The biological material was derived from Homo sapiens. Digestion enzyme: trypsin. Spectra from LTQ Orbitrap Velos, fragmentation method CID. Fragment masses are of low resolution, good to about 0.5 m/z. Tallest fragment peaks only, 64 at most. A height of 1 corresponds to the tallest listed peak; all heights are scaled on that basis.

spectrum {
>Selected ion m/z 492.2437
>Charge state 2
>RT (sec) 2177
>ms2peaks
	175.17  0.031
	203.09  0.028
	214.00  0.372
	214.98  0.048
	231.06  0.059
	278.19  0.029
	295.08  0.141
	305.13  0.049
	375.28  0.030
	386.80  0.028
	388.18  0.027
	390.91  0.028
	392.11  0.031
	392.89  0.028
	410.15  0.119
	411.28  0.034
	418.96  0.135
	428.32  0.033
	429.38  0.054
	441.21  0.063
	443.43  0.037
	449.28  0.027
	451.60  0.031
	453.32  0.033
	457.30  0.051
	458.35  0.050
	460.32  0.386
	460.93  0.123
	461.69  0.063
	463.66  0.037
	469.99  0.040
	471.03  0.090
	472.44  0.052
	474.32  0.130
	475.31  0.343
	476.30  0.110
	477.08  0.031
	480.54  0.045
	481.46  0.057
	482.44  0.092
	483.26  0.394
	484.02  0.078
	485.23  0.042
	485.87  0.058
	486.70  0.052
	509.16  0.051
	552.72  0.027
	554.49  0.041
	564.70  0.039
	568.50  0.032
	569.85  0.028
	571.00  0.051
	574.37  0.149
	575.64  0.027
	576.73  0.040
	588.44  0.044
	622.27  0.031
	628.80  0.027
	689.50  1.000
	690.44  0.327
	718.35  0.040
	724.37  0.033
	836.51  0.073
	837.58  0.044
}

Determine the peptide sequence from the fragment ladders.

The precursor ion (m/z 492.2437, charge 2+) has a neutral mass of 982.473 Da.

Take water plus a proton (19.018) as the start and read the y series from the C-terminus:
y 388.18: +369.16 = an unresolved gap
y 475.31: +87.13 = S
y 574.37: +99.06 = V
y 689.50: +115.13 = D
y 836.51: +147.01 = perhaps F, or M(+15.99)
MH+ - last y ion: 146.97 = F

b-ion series, N-terminus onward, starting at 1.007 (a proton):
b2 295.08: +294.07 = possibly F + F, or F + M(+15.99), or M + Y, or M(+15.99) + M(+15.99)
b3 410.15: +115.07 = D
b4 509.16: +99.01 = V
b6 724.37: +215.21 = possibly K/Q + S, or N + T
Spacing between the final b ion and MH+ minus water: 241.10 = possibly K/Q + L/I

Given the precursor mass, the b ion at 724.37 and the y ion at 388.18 break bonds that are 128.06 apart: K/Q

Together the steps give F[147.01 Da]DVS(K/Q)[241.10 Da], with each open stretch written as its mass.

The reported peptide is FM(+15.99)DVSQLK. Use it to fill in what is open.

M(+15.99) weighs 147.035, for the gap of 147.01.
LK weighs 241.179, for the gap of 241.10.
Calculated mass 982.479 Da; observed 982.473 Da.

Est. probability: 99%
Fragment ions:
y6: 689.50
precursor-H2O(2+): 483.26
y4: 475.31
y6+i: 690.44
y5: 574.37
b2: 295.08
y7(2+): 418.96
b3: 410.15
y4+i: 476.30
y7: 836.51
b4: 509.16
y4-H2O: 457.30
y7+i: 837.58
b3+i: 411.28
b6: 724.37
b3-H2O: 392.11
y3: 388.18